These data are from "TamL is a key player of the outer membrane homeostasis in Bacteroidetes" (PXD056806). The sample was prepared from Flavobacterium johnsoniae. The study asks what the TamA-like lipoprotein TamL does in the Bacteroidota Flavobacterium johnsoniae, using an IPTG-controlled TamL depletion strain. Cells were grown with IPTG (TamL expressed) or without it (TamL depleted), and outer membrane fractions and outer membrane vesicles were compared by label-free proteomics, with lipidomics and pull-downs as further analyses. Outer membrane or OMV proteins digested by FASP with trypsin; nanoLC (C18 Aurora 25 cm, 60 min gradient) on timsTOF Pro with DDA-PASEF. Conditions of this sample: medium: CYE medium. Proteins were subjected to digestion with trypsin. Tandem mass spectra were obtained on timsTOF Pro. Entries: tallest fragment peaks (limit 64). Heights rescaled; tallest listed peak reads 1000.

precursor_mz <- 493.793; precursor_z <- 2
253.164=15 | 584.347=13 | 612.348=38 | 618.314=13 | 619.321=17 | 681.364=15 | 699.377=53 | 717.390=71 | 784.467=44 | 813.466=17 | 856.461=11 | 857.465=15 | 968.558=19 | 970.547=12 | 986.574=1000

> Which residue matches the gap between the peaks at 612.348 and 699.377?
The gap comes to 87.029. The residue that fits is serine (S), residue mass 87.032.

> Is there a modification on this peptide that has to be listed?
No.

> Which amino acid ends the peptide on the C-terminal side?
R, arginine.

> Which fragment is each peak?
618.314: y5, 717.390: y6, 612.348: b5, 699.377: b6, 856.461: y7-NH3, 253.164: b2-NH3, 681.364: b6-H2O, 986.574: parent

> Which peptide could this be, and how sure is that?
LRVNESIR, probability 0.99

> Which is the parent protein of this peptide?
Delta-aminolevulinic acid dehydratase (SAMN05444388_108133, A0A1M5RFL4), residues 10 to 17.

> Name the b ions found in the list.
b5 and b6.

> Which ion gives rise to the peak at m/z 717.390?
m/z 717.390 is assigned as y6, that is, the last 6 residues (VNESIR), charge 1+.

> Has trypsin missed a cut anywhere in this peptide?
Uncut after R2; total 1.